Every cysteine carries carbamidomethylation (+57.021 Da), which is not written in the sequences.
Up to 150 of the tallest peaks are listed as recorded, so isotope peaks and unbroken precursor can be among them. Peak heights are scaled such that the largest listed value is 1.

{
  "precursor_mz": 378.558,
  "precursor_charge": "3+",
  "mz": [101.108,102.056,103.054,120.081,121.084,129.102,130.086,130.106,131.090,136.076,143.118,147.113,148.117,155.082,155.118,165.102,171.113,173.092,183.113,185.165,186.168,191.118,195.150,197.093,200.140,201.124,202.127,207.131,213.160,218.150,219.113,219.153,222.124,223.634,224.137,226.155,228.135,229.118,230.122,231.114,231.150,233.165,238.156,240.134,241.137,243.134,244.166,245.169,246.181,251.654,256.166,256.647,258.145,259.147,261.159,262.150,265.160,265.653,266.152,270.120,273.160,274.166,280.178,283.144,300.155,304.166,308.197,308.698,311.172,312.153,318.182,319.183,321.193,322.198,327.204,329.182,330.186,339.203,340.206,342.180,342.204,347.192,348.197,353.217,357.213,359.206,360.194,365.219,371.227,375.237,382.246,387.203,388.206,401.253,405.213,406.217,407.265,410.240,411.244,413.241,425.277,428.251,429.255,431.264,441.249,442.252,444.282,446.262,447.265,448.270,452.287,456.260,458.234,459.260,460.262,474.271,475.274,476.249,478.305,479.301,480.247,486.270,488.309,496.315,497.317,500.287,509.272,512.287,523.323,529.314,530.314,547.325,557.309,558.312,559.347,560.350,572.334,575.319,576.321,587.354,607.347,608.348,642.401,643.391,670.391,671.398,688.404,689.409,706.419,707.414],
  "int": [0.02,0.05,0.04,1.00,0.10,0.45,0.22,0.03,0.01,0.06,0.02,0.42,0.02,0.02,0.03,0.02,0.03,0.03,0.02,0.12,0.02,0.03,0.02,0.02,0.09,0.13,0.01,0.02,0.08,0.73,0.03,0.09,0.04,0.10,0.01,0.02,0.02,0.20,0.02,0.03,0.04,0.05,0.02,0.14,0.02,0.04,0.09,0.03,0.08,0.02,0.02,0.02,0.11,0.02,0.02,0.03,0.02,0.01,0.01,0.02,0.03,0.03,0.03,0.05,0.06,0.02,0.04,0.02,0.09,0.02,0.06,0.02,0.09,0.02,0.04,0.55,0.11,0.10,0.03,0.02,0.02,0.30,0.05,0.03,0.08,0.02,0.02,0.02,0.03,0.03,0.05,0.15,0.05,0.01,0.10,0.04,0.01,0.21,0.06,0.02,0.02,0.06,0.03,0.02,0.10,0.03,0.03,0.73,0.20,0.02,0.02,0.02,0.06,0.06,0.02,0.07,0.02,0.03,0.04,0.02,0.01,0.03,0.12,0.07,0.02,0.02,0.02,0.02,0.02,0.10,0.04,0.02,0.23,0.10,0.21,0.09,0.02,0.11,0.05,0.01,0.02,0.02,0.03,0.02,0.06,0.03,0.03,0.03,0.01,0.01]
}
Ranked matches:
* EKVAFLVEAK 99%
Modified residues: none
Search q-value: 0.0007
Source protein: Protein-export protein SecB (secB, Q2T1H2)
Taxon: Burkholderia thailandensis
Neutral mass: 1132.652 Da
Annotation:
imm K: 101.11
a1: 102.06
imm F: 120.08
imm F 13C: 121.08
y1-H2O: 129.10
y1-NH3: 130.09
y1-H2O 13C: 130.11
y1-NH3 13C: 131.09
internal-VA-CO: 143.12
y1: 147.11
y1 13C: 148.12
internal-VA: 171.11
internal-LV-CO: 185.17
internal-LV-CO 13C: 186.17
internal-AF-CO: 191.12
y2-H2O: 200.14
y2-NH3: 201.12
y2-NH3 13C: 202.13
internal-LV: 213.16
y2: 218.15
internal-AF: 219.11
y2 13C: 219.15
y4^2: 223.63
y4^2 13C: 224.14
internal-VE: 229.12
internal-VE 13C: 230.12
internal-FL-CO: 233.17
b2-H2O: 240.13
b2-H2O 13C: 241.14
b2: 258.15
b2 13C: 259.15
internal-FL: 261.16
y5^2: 280.18
internal-VEA: 300.16
internal-VAF: 318.18
internal-VAF 13C: 319.18
y3-H2O: 329.18
y3-H2O 13C: 330.19
b3-H2O: 339.20
b3-H2O 13C: 340.21
internal-LVE: 342.20
y3: 347.19
y3 13C: 348.20
b3: 357.21
b4-H2O: 410.24
b4-H2O 13C: 411.24
internal-LVEA: 413.24
b4: 428.25
b4 13C: 429.26
internal-VAFL: 431.26
y4: 446.26
y4 13C: 447.27
y4 13C2: 448.27
a5: 547.33
b5-H2O: 557.31
b5-H2O 13C: 558.31
y5: 559.35
y5 13C: 560.35
b5: 575.32
b5 13C: 576.32
b6-H2O: 670.39
b6-H2O 13C: 671.40
b6: 688.40
b6 13C: 689.41
y6: 706.42

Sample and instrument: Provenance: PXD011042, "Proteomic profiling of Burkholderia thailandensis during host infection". The study's record names Homo sapiens and Burkholderia thailandensis. Conditions of this sample: extract: total lysate (input); fraction: gel band 9. The protease used was trypsin. Instrument: Q Exactive.